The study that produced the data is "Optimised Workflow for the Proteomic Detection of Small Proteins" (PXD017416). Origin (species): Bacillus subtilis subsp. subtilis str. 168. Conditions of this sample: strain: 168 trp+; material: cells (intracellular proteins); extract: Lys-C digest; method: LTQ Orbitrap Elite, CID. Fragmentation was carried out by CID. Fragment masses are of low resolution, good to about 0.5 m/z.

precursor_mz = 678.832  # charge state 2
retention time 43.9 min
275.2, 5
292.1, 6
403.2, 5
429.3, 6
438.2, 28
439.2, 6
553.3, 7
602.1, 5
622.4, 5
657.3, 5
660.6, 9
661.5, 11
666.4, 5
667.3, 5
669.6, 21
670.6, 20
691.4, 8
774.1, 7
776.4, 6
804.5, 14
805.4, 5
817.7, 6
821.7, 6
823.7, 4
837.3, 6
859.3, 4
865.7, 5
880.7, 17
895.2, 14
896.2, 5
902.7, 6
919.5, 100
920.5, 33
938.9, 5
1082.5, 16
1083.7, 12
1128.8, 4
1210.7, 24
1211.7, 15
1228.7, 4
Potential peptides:
- [Gln->pyro-Glu]-QFREFLDYQK [99%]
Calculated mass: 1355.6510 Da; Share of listed intensity explained: 65%; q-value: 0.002; Protein's organism: Bacillus subtilis; Measured neutral mass: 1355.649 Da; Order not fixed by the main ion series: Q1-F5
Identified fragments: y2 275.2 | y3 438.2 | y3 isotope 439.2 | y4 553.3 | y5 666.4 | prec-H2O++ 669.6 | b5 691.4 | a6 776.4 | b6 804.5 | b6 isotope 805.4 | b7 919.5 | b7 isotope 920.5 | b8 1082.5 | b8 isotope 1083.7 | b9 1210.7 | b9 isotope 1211.7 | y9-NH3 1228.7